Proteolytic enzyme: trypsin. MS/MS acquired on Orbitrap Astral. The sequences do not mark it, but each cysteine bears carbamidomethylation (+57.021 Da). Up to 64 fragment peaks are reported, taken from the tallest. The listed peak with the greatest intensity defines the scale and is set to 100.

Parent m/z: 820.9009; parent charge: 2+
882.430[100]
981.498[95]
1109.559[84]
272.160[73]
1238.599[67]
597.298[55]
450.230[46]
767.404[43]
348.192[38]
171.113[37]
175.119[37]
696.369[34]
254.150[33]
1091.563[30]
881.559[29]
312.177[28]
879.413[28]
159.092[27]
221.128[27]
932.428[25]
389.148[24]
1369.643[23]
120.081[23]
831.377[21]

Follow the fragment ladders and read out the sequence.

Neutral mass 1639.787 Da (precursor m/z 820.9009, 2+).

y-ion ladder, read starting at the C-terminus, from H2O plus a proton (19.018):
y1 175.119: +156.101 = R
y 450.230: +275.111 = a gap consistent with F + Q, or K + M(+15.99), or M(+15.99) + Q
y 597.298: +147.068 = F
y 696.369: +99.071 = V
y 767.404: +71.035 = A
y 882.430: +115.026 = D
y 981.498: +99.068 = V
y 1109.559: +128.061 = Q
y 1238.599: +129.040 = E
y 1369.643: +131.044 = M
Interval from the last y ion to the full peptide (MH+): 271.15 = a gap (residues unknown)

b series | from N-terminus | start H+ (1.007):
b2 171.113: +170.106 = a gap consistent with A + V, or G + L/I
b3 272.160: +101.047 = T

These singly charged ions give only part of the sequence: (170.106 Da)TMEQVDAVF(275.111 Da)R.

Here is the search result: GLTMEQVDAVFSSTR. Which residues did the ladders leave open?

170.106 Da is GL, whose residues add up to 170.106.
275.111 Da is SST, whose residues add up to 275.112.
Total: 1639.788 Da calculated, 1639.787 Da from the precursor.

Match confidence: almost certain, 99%
Identified fragments:
175.12	y1+
450.23	y4+
597.30	y5+
696.37	y6+
767.40	y7+
882.43	y8+
981.50	y9+
1109.56	y10+
1238.60	y11+
1369.64	y12+
171.11	b2+
272.16	b3+
254.15	b3-H2O+
389.15	internal MEQ
120.08	F immonium